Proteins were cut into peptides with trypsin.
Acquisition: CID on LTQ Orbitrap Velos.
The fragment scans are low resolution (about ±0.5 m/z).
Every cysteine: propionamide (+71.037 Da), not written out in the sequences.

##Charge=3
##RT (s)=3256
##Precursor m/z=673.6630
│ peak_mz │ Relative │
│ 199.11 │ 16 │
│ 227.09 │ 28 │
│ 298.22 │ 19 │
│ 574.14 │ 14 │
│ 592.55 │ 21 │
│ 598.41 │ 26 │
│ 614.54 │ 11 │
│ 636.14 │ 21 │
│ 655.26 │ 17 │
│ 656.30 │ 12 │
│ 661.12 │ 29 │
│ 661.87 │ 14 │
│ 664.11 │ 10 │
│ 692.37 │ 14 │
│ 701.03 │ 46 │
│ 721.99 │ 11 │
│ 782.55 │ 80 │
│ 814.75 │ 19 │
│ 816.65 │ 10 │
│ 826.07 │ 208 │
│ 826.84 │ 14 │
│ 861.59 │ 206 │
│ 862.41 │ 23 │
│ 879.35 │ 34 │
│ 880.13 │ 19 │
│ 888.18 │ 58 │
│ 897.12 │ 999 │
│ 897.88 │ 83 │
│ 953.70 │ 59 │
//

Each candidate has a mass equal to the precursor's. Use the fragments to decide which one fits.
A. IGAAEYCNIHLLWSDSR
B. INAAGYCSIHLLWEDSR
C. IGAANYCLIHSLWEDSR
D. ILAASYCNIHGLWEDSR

The answer is D.

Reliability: 99%
Annotated peaks:
227.09	b2
598.41	y15³⁺
636.14	y16³⁺
701.03	y11²⁺
782.55	y12²⁺
826.07	y13²⁺
861.59	y14²⁺
879.35	b15²⁺
897.12	y15²⁺
953.70	y16²⁺